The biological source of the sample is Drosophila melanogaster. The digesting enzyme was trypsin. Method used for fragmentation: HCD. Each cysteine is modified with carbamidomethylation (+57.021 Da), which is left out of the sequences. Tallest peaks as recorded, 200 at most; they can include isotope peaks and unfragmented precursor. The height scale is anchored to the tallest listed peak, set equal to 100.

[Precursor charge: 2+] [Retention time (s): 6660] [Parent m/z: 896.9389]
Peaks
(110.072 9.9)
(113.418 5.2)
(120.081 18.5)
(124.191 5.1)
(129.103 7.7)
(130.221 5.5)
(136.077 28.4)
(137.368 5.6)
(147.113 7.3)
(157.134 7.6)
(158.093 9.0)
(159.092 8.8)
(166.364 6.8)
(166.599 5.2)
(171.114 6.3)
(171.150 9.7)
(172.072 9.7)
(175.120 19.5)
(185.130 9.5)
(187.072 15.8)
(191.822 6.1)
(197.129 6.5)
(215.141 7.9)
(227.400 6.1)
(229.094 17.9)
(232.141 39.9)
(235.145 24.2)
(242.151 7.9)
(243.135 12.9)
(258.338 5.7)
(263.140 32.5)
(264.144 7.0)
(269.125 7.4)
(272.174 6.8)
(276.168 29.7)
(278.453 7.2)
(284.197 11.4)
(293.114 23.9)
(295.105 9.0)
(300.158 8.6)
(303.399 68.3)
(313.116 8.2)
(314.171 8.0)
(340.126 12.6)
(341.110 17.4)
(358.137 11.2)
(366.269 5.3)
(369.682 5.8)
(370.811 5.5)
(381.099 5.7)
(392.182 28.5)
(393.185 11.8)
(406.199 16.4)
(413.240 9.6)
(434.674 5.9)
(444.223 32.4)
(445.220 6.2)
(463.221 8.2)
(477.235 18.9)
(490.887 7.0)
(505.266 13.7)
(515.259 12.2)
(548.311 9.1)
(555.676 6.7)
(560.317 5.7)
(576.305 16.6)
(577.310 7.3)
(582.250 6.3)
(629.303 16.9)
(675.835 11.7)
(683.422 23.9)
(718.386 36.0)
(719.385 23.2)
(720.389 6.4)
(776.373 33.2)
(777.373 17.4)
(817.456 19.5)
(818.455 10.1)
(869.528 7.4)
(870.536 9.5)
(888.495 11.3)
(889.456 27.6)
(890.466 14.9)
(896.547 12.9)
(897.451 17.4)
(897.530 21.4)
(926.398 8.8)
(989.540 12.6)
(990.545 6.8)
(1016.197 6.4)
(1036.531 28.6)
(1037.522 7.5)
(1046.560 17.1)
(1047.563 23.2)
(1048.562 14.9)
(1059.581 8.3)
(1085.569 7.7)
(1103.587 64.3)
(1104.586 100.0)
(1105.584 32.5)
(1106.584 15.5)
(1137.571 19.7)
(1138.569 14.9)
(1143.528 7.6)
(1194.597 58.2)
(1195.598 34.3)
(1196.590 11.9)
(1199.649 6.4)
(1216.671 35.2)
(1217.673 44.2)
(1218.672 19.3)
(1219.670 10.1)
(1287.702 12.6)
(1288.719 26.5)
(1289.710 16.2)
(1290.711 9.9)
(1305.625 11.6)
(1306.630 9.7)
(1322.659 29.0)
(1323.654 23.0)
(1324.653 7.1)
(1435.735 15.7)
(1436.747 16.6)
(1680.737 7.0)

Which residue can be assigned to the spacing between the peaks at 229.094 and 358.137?
The gap amounts to 129.043; the matching residue is glutamate (E) at residue mass 129.043.

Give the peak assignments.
[(120.081, "imm(F)"), (158.093, "y1-NH3"), (172.072, "b2"), (175.120, "y1"), (229.094, "b3"), (232.141, "y2"), (300.158, "internal GEI"), (340.126, "b4-H2O"), (341.110, "b4-NH3"), (358.137, "b4"), (444.223, "y4"), (515.259, "y5"), (582.250, "b6-NH3"), (629.303, "y6"), (776.373, "y7"), (777.373, "y7 M+1"), (889.456, "y8"), (890.466, "y8 M+1"), (1036.531, "y9"), (1137.571, "y10"), (1138.569, "y10 M+1"), (1194.597, "y11"), (1195.598, "y11 M+1"), (1305.625, "y12-NH3"), (1306.630, "y12-NH3 M+1"), (1322.659, "y12"), (1323.654, "y12 M+1"), (1324.653, "y12 M+2"), (1435.735, "y13"), (1436.747, "y13 M+1")]

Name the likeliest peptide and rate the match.
GNGEIQGTFIFNAPDGR, 99%
Apparently also in the isolation window: VYELALGGTAVGTGLNTR (2+), giving b2 263.140, y2 276.168, b3 392.182, b4 505.266, y5 560.317, b5 576.305, y7 718.386, y8 817.456, y9 888.495, y10 989.540, y11 1046.560, y12 1103.587, y13 1216.671, y14 1287.702